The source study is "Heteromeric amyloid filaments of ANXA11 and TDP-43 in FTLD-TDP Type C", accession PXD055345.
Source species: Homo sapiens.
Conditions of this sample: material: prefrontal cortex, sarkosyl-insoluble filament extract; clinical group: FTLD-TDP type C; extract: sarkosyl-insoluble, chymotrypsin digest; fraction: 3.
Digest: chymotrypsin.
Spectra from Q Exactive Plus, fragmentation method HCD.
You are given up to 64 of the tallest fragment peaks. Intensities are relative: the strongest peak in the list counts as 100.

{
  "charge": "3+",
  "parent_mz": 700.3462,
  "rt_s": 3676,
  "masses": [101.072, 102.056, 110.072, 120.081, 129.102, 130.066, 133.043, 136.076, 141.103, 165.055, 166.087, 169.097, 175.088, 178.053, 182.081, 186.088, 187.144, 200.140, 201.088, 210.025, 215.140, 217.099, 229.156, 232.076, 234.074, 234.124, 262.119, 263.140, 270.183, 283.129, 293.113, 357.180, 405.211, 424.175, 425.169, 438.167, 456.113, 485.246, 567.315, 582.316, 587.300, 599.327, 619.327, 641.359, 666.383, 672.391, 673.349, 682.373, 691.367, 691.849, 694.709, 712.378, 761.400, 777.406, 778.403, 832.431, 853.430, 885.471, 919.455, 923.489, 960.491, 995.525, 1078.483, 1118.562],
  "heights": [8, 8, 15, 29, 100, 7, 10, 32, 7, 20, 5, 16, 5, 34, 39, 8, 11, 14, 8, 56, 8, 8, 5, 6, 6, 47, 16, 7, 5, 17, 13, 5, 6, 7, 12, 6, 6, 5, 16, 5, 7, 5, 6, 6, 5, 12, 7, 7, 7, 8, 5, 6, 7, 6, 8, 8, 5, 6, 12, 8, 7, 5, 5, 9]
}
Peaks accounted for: Imm-Q 101.072, Imm-E 102.056, Imm-F 120.081, Imm-C(cam) 133.043, Imm-Y 136.076, y1 182.081, a2 234.124, b2 262.119, y2 283.129, internal VEQ 357.180, y5 567.315, y6 666.383, y16++ 919.455, y8 923.489
Putative peptide: NFGQVKNC[Carbamidomethyl]EVEQVKGVTY
Confidence in the match: high, 90%
Mods: carbamidomethylation on C8
Molecular formula: C91H143N25O30S
Calculated mass: 2098.0153 Da
Intensity explained: 31%
Bond coverage: 6 of 17
Protein: Phosphatidylserine decarboxylase proenzyme, mitochondrial (PISD, Q9UG56)
Organism: Homo sapiens
Measured neutral mass: 2098.017 Da
Stretches of unproven order: N1-F2, G3-V10, E11-Q12, K14-V16